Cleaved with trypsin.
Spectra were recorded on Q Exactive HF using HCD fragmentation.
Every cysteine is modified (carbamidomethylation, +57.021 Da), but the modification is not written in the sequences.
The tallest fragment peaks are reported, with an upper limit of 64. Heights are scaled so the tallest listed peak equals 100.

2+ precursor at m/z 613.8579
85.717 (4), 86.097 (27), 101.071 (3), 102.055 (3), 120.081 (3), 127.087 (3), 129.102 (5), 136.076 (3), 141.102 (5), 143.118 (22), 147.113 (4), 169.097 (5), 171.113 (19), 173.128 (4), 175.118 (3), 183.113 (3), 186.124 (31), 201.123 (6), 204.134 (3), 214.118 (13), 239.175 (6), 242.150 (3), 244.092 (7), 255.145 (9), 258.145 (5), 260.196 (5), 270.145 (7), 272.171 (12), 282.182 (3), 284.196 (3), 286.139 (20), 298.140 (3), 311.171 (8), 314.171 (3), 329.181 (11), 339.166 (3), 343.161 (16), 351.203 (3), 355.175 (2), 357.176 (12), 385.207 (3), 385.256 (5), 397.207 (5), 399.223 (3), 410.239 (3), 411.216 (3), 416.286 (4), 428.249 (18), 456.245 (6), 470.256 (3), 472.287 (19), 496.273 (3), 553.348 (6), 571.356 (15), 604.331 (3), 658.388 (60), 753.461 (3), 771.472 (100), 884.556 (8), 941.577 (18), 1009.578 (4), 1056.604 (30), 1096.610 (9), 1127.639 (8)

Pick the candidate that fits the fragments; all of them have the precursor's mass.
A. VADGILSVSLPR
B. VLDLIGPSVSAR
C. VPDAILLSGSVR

The answer is A. Matching the b and y ions to the spectrum gives 15 for A, 2 for B and 3 for C.

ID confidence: 0.99
Fragment matches: L/I immonium at 86.097; a2 at 143.118; b2 at 171.113; LS-CO internal at 173.128; y1 at 175.118; LS-H2O internal at 183.113; LS internal at 201.123; ADG internal at 244.092; y2-NH3 at 255.145; a3 at 258.145; y2 at 272.171; GIL internal at 284.196; b3 at 286.139; b4 at 343.161; ADGI internal at 357.176; y3 at 385.256; DGIL internal at 399.223; a5 at 428.249; b5 at 456.245; y4 at 472.287; y5-H2O at 553.348; y5 at 571.356; y6 at 658.388; y7-H2O at 753.461; y7 at 771.472; y8 at 884.556; y9 at 941.577; y10 at 1056.604; y11 at 1127.639